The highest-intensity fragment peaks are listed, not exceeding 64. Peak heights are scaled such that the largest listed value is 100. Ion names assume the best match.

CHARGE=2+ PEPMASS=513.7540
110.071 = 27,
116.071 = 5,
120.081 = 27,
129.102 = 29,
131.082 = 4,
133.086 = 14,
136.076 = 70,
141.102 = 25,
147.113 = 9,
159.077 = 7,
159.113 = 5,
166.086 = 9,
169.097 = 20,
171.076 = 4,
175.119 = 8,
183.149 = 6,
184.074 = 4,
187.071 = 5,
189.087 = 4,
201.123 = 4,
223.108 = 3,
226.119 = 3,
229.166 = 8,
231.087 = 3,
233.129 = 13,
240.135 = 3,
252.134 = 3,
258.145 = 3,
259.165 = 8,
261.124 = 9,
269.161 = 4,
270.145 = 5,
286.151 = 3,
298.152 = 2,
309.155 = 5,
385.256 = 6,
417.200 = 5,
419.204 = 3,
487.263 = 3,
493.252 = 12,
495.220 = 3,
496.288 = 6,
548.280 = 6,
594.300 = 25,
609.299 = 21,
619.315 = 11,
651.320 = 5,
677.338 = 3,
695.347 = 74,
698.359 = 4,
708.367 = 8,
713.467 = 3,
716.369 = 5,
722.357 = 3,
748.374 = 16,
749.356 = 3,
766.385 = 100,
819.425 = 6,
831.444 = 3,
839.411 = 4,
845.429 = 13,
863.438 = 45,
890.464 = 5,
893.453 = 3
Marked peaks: y1 +F at 166.086; y4 +GRN at 493.252; y5 +T at 594.300; y6 +T at 695.347; y7 +A at 766.385; y8 +P at 863.438; b2 +YP at 261.124; y3-NH3 at 419.204; y6-H2O at 677.338; y7-H2O at 748.374; y7-NH3 at 749.356; y8-H2O at 845.429; a2 at 233.129; int(TG-CO) at 131.082; int(PA-CO) at 141.102; int(TG) at 159.077; int(PA) at 169.097; int(PAT-H2O) at 252.134; int(PAT) at 270.145; F immonium at 120.081; Y immonium at 136.076
Peptide call: YPATTGRNF
Estimated probability: 0.99
Precursor mass error: +0.4 ppm; Share of listed intensity explained: 64%; Backbone bonds with an ion: 6 of 8; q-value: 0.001; Species: Homo sapiens; Observed mass: 1025.493 Da; Residues the ladder does not order: G6-N8

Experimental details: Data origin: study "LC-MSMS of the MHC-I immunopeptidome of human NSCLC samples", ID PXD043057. Taxon: Homo sapiens. Sample details: material: lung tumor tissue; clinical group: non-small cell lung carcinoma; extract: MHC class I immunoprecipitation (W6/32), eluted peptides. Data were acquired on peptides that had not been treated with a protease. Which instrument? orbitrap.